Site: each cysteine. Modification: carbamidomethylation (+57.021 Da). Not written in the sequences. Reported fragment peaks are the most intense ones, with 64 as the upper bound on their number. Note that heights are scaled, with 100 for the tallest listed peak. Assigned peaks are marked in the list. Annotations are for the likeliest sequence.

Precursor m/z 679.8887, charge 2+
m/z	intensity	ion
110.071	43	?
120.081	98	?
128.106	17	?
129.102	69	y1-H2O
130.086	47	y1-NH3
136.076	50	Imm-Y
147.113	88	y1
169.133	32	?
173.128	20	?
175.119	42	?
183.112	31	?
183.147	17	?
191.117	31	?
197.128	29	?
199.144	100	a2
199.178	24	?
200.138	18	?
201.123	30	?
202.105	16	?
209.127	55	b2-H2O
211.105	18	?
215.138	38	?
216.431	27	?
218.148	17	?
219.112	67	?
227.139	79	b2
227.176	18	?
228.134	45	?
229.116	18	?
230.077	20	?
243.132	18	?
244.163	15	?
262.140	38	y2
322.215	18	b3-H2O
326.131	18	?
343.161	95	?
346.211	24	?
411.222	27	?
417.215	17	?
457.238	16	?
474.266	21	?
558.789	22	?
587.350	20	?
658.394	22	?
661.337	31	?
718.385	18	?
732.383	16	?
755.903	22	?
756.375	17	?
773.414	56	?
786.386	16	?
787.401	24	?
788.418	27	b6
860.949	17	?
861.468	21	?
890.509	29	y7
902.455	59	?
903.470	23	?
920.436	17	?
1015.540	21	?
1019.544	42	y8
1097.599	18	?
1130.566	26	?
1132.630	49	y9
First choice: [Delta:H(2)C(2)]-VTLEYRPVIDK
Reliability: 85%
Modified residues: an acetaldehyde adduct on the N-terminus
Precursor error: +1.7 ppm
Matched intensity: 32%
Backbone bonds with an ion: 6 of 10
Protein: Succinate dehydrogenase [ubiquinone] flavoprotein subunit, mitochondrial (Sdha, Q8K2B3)
Residues: 637-647
Species: Mus musculus
Neutral mass: 1357.763 Da

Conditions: Species: Mus musculus. Sample conditions: strain: C57BL/6; material: jejunum enterocytes. Cleaved with trypsin. Fragmented using HCD.